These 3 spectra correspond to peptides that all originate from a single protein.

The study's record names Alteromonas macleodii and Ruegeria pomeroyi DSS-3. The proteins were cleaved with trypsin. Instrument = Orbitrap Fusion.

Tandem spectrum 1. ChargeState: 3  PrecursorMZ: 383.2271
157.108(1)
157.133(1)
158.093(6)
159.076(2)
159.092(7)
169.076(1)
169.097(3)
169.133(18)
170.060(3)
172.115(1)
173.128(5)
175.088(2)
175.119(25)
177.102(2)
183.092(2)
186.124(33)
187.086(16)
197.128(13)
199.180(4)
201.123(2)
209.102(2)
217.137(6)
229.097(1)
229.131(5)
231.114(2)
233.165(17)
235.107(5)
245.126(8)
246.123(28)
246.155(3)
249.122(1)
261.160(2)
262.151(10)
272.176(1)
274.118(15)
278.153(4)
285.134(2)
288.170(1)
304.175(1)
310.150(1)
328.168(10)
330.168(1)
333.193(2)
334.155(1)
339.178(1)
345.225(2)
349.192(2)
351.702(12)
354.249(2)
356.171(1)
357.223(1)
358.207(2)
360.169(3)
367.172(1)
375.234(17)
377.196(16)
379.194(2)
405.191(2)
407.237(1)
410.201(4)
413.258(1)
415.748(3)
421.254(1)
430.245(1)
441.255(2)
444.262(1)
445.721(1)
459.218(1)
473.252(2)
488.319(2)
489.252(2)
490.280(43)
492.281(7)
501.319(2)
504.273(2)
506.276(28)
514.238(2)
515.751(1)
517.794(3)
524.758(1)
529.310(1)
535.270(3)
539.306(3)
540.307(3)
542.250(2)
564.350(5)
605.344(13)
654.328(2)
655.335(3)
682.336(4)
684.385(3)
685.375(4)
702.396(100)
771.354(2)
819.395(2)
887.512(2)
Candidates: {"LFGKPVMISR": "99%"}
Explained peaks: y6 702.396 | internal GK 186.124 | y4 506.276 | y1 175.119 | internal PV-CO 169.133 | y3 375.234 | a2 233.165 | internal PV 197.128 | y5 605.344 | y6^2 351.702 | y2 262.151 | internal PVM 328.168 | y2-NH3 245.126 | y1-NH3 158.093 | internal IS-CO 173.128 | y6-NH3 685.375 | y9^2 517.794 | y6-H2O 684.385 | y7^2 415.748 | internal FGK 333.193 | internal IS 201.123 | internal PVMI 441.255 | y8 887.512 | internal VM 231.114 | y3-NH3 358.207 | y4-NH3 489.252 | b2 261.160 | y8^2 444.262 | y3-H2O 357.223 | y1-H2O 157.108 | internal FGKP 430.245 | y7-NH3^2 407.237

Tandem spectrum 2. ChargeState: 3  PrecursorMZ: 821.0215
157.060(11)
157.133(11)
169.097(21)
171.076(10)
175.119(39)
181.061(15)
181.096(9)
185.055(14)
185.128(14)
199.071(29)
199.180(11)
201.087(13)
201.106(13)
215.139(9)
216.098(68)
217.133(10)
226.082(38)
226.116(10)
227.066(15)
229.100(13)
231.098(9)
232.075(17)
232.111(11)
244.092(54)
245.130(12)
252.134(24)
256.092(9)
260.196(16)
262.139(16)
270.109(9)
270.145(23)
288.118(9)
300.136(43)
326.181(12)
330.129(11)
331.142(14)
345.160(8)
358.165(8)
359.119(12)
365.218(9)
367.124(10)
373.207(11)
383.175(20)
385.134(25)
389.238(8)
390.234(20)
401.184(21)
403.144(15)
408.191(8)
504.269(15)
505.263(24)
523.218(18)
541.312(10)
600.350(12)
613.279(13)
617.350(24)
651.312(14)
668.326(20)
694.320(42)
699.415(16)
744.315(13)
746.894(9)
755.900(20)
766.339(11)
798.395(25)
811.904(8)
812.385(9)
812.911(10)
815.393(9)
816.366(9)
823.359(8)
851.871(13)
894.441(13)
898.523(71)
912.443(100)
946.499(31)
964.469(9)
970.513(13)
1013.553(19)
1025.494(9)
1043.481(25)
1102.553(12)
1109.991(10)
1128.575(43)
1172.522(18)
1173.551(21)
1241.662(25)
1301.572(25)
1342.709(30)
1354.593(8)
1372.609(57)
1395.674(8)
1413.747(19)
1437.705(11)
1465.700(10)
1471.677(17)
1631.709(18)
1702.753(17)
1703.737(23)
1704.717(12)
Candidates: {"NEDGTEIAC[Carbamidomethyl]VAEEMPFYDKDK": "99%"}
Explained peaks: y7 912.443 | a2 216.098 | y11 1372.609 | b2 244.092 | b2-H2O 226.082 | y10 1301.572 | y8 1043.481 | y4 505.263 | y5 668.326 | y3 390.234 | y9 1172.522 | internal PFYD 523.218 | y13 1631.709 | y12 1471.677 | y14 1702.753 | y2 262.139 | b2-NH3 227.066 | internal EDGT 403.144 | internal AC[Carbamidomethyl]V 331.142 | internal PFYDK 651.312 | y7-H2O 894.441 | y14^2 851.871 | b3 359.119 | y3-NH3 373.207 | internal AEE 330.129 | internal PFYDKD 766.339 | internal GTE-H2O 270.109 | y6 815.393 | y13^2 816.366 | internal GTE 288.118 | internal IAC[Carbamidomethyl] 345.160 | internal PFY 408.191 | y11-H2O 1354.593
Apparently also in the isolation window: MPATIDDPAILDEIK [z=2] - b2 229.100 | y2 260.196 | b3 300.136 | y3 389.238 | b4 401.184 | y4 504.269 | y5 617.350 | y8 898.523 | y9 1013.553 | b10 1025.494 | y10 1128.575 | y11 1241.662 | y12 1342.709 | y13 1413.747

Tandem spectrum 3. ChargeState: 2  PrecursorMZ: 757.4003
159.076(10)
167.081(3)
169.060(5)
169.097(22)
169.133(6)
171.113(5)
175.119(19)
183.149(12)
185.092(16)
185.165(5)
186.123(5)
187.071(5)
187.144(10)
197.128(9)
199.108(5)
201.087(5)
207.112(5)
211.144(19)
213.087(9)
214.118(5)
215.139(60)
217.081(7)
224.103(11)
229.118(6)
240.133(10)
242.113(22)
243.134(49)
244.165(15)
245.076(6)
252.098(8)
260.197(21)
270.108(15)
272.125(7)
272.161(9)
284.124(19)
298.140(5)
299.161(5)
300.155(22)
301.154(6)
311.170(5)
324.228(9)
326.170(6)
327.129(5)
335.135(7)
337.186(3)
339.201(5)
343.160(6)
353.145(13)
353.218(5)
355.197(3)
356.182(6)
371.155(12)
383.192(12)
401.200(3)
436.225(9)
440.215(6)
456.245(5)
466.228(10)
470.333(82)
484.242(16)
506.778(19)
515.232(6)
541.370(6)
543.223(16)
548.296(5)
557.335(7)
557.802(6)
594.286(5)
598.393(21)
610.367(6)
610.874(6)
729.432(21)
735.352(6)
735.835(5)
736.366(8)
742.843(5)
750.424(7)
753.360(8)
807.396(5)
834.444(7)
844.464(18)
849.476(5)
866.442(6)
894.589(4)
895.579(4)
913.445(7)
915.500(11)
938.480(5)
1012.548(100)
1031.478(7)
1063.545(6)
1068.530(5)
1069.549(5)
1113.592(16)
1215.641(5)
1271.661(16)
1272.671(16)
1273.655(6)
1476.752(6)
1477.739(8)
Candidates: {"LEGTTPADMGAPLLK": "99%"}
Explained peaks: y10 1012.548 | y4 470.333 | a2 215.139 | b2 243.134 | internal PA 169.097 | b3 300.155 | y6 598.393 | y2 260.197 | y7 729.432 | internal PL 211.144 | y10^2 506.778 | internal PAD 284.124 | y8 844.464 | y11 1113.592 | internal PADMGA 543.223 | y13 iso1 1272.671 | y13 1271.661 | b5-H2O 484.242 | b4-H2O 383.192 | internal PL-CO 183.149 | y9 915.500 | internal GT 159.076 | a3 272.161 | internal PLL 324.228 | y5 541.370 | y11-H2O^2 548.296 | internal TP 199.108 | internal EG 187.071 | internal EG-H2O 169.060 | internal GAPL 339.201 | internal TP-CO 171.113 | b4 401.200

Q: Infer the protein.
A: Aminomethyl transferase family protein (SPO1579, Q5LT35, Ruegeria pomeroyi).

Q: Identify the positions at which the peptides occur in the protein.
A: LFGKPVMISR (179-188), LEGTTPADMGAPLLK (299-313), NEDGTEIACVAEEMPFYDKDK (354-374).

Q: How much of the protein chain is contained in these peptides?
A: In residues: 46 of 381, or 12%.